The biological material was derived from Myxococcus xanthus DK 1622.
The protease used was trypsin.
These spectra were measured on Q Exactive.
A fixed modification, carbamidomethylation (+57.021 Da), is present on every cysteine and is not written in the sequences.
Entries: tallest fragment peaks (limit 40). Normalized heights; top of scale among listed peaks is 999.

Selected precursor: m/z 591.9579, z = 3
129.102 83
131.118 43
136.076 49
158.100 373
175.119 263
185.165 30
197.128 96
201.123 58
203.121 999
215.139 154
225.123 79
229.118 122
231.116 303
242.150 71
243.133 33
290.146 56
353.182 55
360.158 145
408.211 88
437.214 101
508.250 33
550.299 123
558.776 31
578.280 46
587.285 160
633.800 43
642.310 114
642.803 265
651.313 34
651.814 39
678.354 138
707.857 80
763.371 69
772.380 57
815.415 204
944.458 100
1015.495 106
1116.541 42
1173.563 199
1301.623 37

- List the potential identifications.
  - MVELQGTAEHQLFDR (high, 99%)

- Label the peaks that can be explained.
  175.12 = y1; 201.12 = int. VE-CO; 203.12 = a2; 215.14 = int. EL-CO; 225.12 = int. EL-H2O; 229.12 = int. VE; 231.12 = b2; 242.15 = int. LQ; 243.13 = int. EL; 290.15 = y2; 360.16 = b3; 408.21 = y6++; 437.21 = y3; 508.25 = y8++; 550.30 = y4; 558.78 = y9++; 578.28 = y10-H2O++; 587.29 = y10++; 642.31 = y11-H2O++; 642.80 = y11-NH3++; 651.31 = y11++; 651.81 = y11++ isotope; 678.35 = y5; 707.86 = y12++; 763.37 = y13-H2O++; 772.38 = y13++; 815.42 = y6; 944.46 = y7; 1015.50 = y8; 1116.54 = y9; 1173.56 = y10; 1301.62 = y11